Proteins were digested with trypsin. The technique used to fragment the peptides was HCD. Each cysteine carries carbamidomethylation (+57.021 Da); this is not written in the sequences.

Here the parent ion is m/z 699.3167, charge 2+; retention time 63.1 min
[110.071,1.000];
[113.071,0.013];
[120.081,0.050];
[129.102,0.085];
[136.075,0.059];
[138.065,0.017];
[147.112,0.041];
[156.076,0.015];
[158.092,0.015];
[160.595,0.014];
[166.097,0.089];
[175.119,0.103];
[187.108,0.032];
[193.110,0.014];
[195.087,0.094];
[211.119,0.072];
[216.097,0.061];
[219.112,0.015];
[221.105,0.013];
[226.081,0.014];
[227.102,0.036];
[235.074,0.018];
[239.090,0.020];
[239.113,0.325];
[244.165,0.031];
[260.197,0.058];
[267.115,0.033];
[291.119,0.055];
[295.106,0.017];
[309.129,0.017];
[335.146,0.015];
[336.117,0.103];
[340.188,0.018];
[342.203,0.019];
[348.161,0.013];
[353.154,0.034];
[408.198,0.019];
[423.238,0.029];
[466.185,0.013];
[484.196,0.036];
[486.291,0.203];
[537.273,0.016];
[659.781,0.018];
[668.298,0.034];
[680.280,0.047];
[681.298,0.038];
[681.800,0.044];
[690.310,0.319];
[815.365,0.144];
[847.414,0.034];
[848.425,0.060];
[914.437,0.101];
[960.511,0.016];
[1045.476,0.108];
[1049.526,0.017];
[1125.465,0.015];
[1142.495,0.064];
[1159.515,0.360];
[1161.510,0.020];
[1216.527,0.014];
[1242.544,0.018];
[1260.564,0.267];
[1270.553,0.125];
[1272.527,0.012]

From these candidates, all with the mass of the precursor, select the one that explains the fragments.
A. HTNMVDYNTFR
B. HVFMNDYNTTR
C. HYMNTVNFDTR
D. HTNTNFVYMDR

Answer: A
Matched b and y ion counts: 11 for A, 3 for B, 2 for C and 6 for D.

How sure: 99%
Identified fragments:
110.07 H immonium
120.08 F immonium
136.08 Y immonium
158.09 y(1)-NH3
175.12 y(1)
211.12 a(2)
216.10 internal-TN
221.11 b(2)-H2O
239.11 b(2)
335.15 b(3)-H2O
353.15 b(3)
423.24 y(3)
466.19 b(4)-H2O
484.20 b(4)
537.27 y(4)
680.28 b(6)-H2O
690.31 p-H2O++
815.37 y(6)
914.44 y(7)
1045.48 y(8)
1142.50 y(9)-NH3
1159.52 y(9)
1242.54 y(10)-H2O
1260.56 y(10)